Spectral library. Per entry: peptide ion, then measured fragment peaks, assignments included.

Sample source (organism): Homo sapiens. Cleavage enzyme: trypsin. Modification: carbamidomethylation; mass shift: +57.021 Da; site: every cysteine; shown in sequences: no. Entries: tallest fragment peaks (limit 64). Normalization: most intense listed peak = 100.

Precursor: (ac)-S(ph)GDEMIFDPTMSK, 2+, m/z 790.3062
234.163(20%)
235.144(20%)
284.086(31%) "b3-H3PO4+"
302.105(15%)
395.113(18%)
398.237(21%)
413.129(66%) "b4-H3PO4+"
413.174(14%)
414.140(14%)
414.152(18%)
428.114(21%)
511.104(43%) "b4+"
513.113(8%)
516.175(11%)
526.166(10%)
544.171(100%) "b5-H3PO4+"
544.206(14%)
563.286(94%) "y5+"
563.310(9%)
569.648(10%)
574.302(15%)
582.949(17%)
592.288(20%)
629.253(19%)
642.135(10%)
642.148(18%) "b5+"
642.173(12%)
648.785(19%) "y11-NH3++"
657.247(15%)
657.259(31%) "b6-H3PO4+"
658.255(34%)
673.601(8%)
678.315(50%) "y6+"
678.326(13%)
679.294(11%)
684.303(18%)
692.728(16%)
727.236(18%)
732.808(16%)
741.319(18%) "precursor-H3PO4++"
746.287(10%)
756.232(14%)
769.364(17%)
792.749(13%)
804.307(16%)
804.333(8%) "b7-H3PO4+"
825.371(25%)
825.385(97%) "y7+"
825.420(16%)
896.424(8%)
902.286(13%) "b7+"
934.407(10%)
938.471(70%) "y8+"
938.531(20%)
939.459(14%)
940.471(17%)
991.455(14%)
1069.500(11%) "y9+"
1080.438(10%)
1099.431(9%)
1112.483(11%)
1197.577(10%)
1199.535(8%)
1200.547(12%)
Probability: 0.99